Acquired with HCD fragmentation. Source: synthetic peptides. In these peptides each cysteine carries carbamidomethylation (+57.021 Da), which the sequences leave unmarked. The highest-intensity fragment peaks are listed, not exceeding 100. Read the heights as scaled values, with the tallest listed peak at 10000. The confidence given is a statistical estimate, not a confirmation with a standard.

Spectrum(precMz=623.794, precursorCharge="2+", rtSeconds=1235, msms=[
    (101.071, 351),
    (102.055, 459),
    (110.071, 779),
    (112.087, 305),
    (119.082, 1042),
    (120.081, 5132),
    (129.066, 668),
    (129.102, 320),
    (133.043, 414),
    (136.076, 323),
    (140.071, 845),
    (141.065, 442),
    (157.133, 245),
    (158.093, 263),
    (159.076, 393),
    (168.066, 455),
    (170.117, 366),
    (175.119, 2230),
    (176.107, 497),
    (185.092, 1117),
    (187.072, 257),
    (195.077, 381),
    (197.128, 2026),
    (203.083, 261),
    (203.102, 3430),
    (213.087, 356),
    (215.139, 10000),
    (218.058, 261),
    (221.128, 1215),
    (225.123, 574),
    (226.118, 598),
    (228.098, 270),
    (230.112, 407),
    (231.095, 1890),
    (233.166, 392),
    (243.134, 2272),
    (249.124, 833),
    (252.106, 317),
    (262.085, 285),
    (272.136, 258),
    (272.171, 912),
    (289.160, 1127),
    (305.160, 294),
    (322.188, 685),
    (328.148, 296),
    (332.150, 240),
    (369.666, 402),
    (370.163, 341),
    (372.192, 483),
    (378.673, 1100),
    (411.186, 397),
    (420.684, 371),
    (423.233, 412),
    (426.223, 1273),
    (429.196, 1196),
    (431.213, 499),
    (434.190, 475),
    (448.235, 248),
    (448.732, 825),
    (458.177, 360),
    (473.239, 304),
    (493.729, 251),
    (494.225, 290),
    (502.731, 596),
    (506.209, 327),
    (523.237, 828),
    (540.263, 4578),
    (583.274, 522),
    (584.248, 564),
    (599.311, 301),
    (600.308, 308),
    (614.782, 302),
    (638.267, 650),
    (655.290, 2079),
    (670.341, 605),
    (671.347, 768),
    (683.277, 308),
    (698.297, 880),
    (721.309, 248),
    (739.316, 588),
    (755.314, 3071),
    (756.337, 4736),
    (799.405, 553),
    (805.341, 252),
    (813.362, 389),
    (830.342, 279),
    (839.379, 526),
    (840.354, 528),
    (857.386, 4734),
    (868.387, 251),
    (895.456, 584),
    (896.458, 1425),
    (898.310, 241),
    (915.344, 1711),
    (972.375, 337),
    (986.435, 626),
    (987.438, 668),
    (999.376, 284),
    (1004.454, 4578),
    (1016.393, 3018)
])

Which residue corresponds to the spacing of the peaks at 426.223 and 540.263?
The distance between the peaks is 114.040, which fits the residue mass of asparagine (N), 114.043.

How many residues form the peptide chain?
10 residues in total.

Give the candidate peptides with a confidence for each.
EIFTTDNHNR (prob. 99%)

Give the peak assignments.
175.119 y(1)
289.160 y(2)
426.223 y(3)
540.263 y(4)
655.290 y(5)
328.148 y(5)^2
756.337 y(6)
378.673 y(6)^2
857.386 y(7)
429.196 y(7)^2
1004.454 y(8)
502.731 y(8)^2
243.134 b(2)
158.093 y(1)-NH3
272.136 y(2)-NH3
523.237 y(4)-NH3
638.267 y(5)-NH3
739.316 y(6)-NH3
369.666 y(6)-H2O^2
370.163 y(6)-NH3^2
839.379 y(7)-H2O
840.354 y(7)-NH3
420.684 y(7)-NH3^2
986.435 y(8)-H2O
493.729 y(8)-H2O^2
225.123 b(2)-H2O
372.192 b(3)-H2O
473.239 b(4)-H2O
102.055 a(1)
215.139 a(2)
185.092 internal-TT-H2O
203.102 internal-TT
221.128 internal-FT-CO
249.124 internal-FT
110.071 immonium H
112.087 immonium R-NH3
120.081 immonium F
987.438 y(8)-H2O iso1

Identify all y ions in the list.
y1, y2, y3, y4, y5, y6, y7 and y8.